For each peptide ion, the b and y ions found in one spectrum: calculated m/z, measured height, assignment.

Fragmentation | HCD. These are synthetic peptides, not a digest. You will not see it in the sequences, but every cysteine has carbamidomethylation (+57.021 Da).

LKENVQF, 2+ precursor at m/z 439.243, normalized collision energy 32
pico 166.086 intens. 100 y1
pico 242.186 intens. 17 b2
pico 292.674 intens. 6 b5(2+)
pico 294.145 intens. 6 y2
pico 371.229 intens. 10 b3
pico 485.272 intens. 26 b4
pico 584.340 intens. 25 b5
pico 712.399 intens. 5 b6
pico 764.394 intens. 10 y6

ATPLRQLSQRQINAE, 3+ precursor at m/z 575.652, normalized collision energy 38
pico 148.060 intens. 50 y1
pico 173.092 intens. 31 b2
pico 219.098 intens. 22 y2
pico 333.140 intens. 2 y3
pico 576.336 intens. 8 b10(2+)
pico 640.365 intens. 8 b11(2+)
pico 667.389 intens. 2 b6
pico 671.863 intens. 3 y11(2+)
pico 696.907 intens. 5 b12(2+)
pico 728.405 intens. 4 y12(2+)
pico 730.384 intens. 2 y6
pico 753.929 intens. 24 b13(2+)
pico 776.931 intens. 100 y13(2+)
pico 780.473 intens. 2 b7
pico 789.447 intens. 2 b14(2+)
pico 858.443 intens. 2 y7
pico 945.475 intens. 4 y8
pico 1058.559 intens. 1 y9
pico 1186.617 intens. 2 y10

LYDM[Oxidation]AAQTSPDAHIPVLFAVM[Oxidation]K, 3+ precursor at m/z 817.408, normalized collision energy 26
pico 147.113 intens. 4 y1
pico 277.155 intens. 22 b2
pico 294.148 intens. 9 y2
pico 392.182 intens. 22 b3
pico 539.217 intens. 9 b4
pico 610.254 intens. 13 b5
pico 621.357 intens. 9 y11(2+)
pico 681.291 intens. 13 b6
pico 709.306 intens. 26 b13(2+)
pico 724.406 intens. 9 y6
pico 727.397 intens. 26 y13(2+)
pico 765.848 intens. 22 b14(2+)
pico 770.913 intens. 22 y14(2+)
pico 809.350 intens. 9 b7
pico 821.437 intens. 39 y15(2+)
pico 885.466 intens. 35 y16(2+)
pico 920.527 intens. 100 y8
pico 920.985 intens. 52 y17(2+)
pico 956.503 intens. 39 y18(2+)
pico 1030.021 intens. 13 y19(2+)
pico 1033.611 intens. 9 y9
pico 1079.038 intens. 9 b20(2+)
pico 1087.535 intens. 48 y20(2+)
pico 1169.066 intens. 9 y21(2+)

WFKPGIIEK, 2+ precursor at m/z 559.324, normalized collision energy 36
pico 147.113 intens. 21 y1
pico 276.155 intens. 10 y2
pico 328.703 intens. 5 y6(2+)
pico 334.155 intens. 6 b2
pico 389.239 intens. 16 y3
pico 392.750 intens. 4 y7(2+)
pico 502.324 intens. 3 y4
pico 656.398 intens. 100 y6
pico 729.408 intens. 4 b6
pico 784.493 intens. 32 y7
pico 842.492 intens. 2 b7
pico 931.561 intens. 13 y8

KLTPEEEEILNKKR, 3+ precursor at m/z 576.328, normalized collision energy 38
pico 175.119 intens. 53 y1
pico 242.186 intens. 24 b2
pico 273.180 intens. 7 y4(2+)
pico 303.214 intens. 19 y2
pico 329.722 intens. 9 y5(2+)
pico 343.234 intens. 14 b3
pico 386.264 intens. 9 y6(2+)
pico 431.309 intens. 28 y3
pico 545.352 intens. 81 y4
pico 569.329 intens. 5 b5
pico 579.828 intens. 12 y9(2+)
pico 644.349 intens. 14 y10(2+)
pico 658.436 intens. 100 y5
pico 692.875 intens. 93 y11(2+)
pico 698.372 intens. 10 b6
pico 743.399 intens. 29 y12(2+)
pico 771.520 intens. 48 y6
pico 827.415 intens. 19 b7
pico 900.562 intens. 41 y7
pico 956.457 intens. 21 b8
pico 1029.605 intens. 29 y8
pico 1069.541 intens. 5 b9
pico 1158.648 intens. 40 y9
pico 1287.690 intens. 21 y10
pico 1384.743 intens. 10 y11

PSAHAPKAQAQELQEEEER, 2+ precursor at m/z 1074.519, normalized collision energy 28
pico 393.188 intens. 29 b4
pico 464.225 intens. 100 b5
pico 946.958 intens. 14 y16(2+)
pico 1684.814 intens. 29 y14

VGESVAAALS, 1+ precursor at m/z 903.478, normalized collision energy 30
pico 157.097 intens. 14 b2
pico 219.134 intens. 15 y2
pico 286.140 intens. 51 b3
pico 373.172 intens. 65 b4
pico 472.240 intens. 22 b5
pico 543.277 intens. 42 b6
pico 614.314 intens. 55 b7
pico 685.352 intens. 100 b8
pico 798.436 intens. 25 b9

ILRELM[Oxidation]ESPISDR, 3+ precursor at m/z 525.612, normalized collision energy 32
pico 175.119 intens. 13 y1
pico 227.175 intens. 3 b2
pico 294.161 intens. 21 y5(2+)
pico 313.205 intens. 2 b5(2+)
pico 337.677 intens. 2 y6(2+)
pico 377.178 intens. 16 y3
pico 383.277 intens. 3 b3
pico 386.723 intens. 6 b6(2+)
pico 451.244 intens. 5 b7(2+)
pico 490.262 intens. 14 y4
pico 494.760 intens. 4 b8(2+)
pico 512.319 intens. 4 b4
pico 587.315 intens. 100 y5
pico 625.403 intens. 15 b5
pico 643.345 intens. 2 b11(2+)
pico 674.347 intens. 11 y6
pico 674.830 intens. 6 y11(2+)
pico 731.372 intens. 7 y12(2+)
pico 772.439 intens. 11 b6
pico 803.389 intens. 9 y7
pico 901.481 intens. 8 b7
pico 988.513 intens. 6 b8

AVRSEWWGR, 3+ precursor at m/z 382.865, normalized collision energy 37
pico 171.113 intens. 12 b2
pico 175.119 intens. 57 y1
pico 232.140 intens. 97 y2
pico 327.214 intens. 28 b3
pico 414.246 intens. 18 b4
pico 418.220 intens. 100 y3
pico 488.741 intens. 9 y7(2+)
pico 538.275 intens. 9 y8(2+)
pico 543.289 intens. 66 b5
pico 604.299 intens. 13 y4
pico 729.368 intens. 5 b6
pico 733.342 intens. 2 y5
pico 820.374 intens. 5 y6

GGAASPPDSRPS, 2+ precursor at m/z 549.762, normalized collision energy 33
pico 186.087 intens. 23 b3
pico 203.103 intens. 2 y2
pico 257.124 intens. 11 b4
pico 329.661 intens. 7 y6(2+)
pico 344.156 intens. 18 b5
pico 378.188 intens. 100 y7(2+)
pico 421.704 intens. 5 y8(2+)
pico 441.209 intens. 2 b6
pico 446.236 intens. 18 y4
pico 448.715 intens. 1 b10(2+)
pico 561.263 intens. 4 y5
pico 658.315 intens. 24 y6
pico 755.368 intens. 78 y7
pico 842.400 intens. 26 y8
pico 913.437 intens. 4 y9

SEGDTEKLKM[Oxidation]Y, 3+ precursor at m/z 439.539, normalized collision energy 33
pico 182.081 intens. 46 y1
pico 217.082 intens. 99 b2
pico 274.103 intens. 32 b3
pico 329.117 intens. 79 y2
pico 349.699 intens. 8 y5(2+)
pico 389.130 intens. 2 b4
pico 414.220 intens. 8 y6(2+)
pico 457.212 intens. 39 y3
pico 464.744 intens. 54 y7(2+)
pico 490.178 intens. 2 b5
pico 522.258 intens. 17 y8(2+)
pico 550.768 intens. 100 y9(2+)
pico 570.296 intens. 26 y4
pico 615.290 intens. 13 y10(2+)
pico 698.391 intens. 32 y5
pico 827.433 intens. 13 y6
pico 860.400 intens. 1 b8
pico 928.481 intens. 11 y7
pico 1043.508 intens. 1 y8

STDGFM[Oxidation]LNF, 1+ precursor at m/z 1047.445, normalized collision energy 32
pico 189.087 intens. 19 b2
pico 280.129 intens. 57 y2
pico 304.114 intens. 10 b3
pico 361.135 intens. 45 b4
pico 508.204 intens. 93 b5
pico 540.249 intens. 41 y4
pico 655.239 intens. 100 b6
pico 768.323 intens. 28 b7
pico 882.366 intens. 16 b8

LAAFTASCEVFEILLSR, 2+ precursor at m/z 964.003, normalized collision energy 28
pico 175.119 intens. 11 y1
pico 185.128 intens. 42 b2
pico 256.166 intens. 70 b3
pico 262.151 intens. 32 y2
pico 375.235 intens. 51 y3
pico 403.234 intens. 9 b4
pico 488.319 intens. 42 y4
pico 504.282 intens. 13 b5
pico 575.319 intens. 10 b6
pico 601.403 intens. 23 y5
pico 662.351 intens. 3 b7
pico 730.446 intens. 27 y6
pico 762.890 intens. 1 y13(2+)
pico 822.381 intens. 1 b8
pico 836.424 intens. 4 y14(2+)
pico 877.514 intens. 64 y7
pico 951.424 intens. 4 b9
pico 976.583 intens. 37 y8
pico 1050.492 intens. 5 b10
pico 1105.625 intens. 35 y9
pico 1265.656 intens. 49 y10
pico 1326.604 intens. 3 b12
pico 1352.688 intens. 100 y11
pico 1423.725 intens. 71 y12
pico 1439.688 intens. 1 b13
pico 1524.773 intens. 53 y13
pico 1671.841 intens. 8 y14
pico 1742.878 intens. 2 y15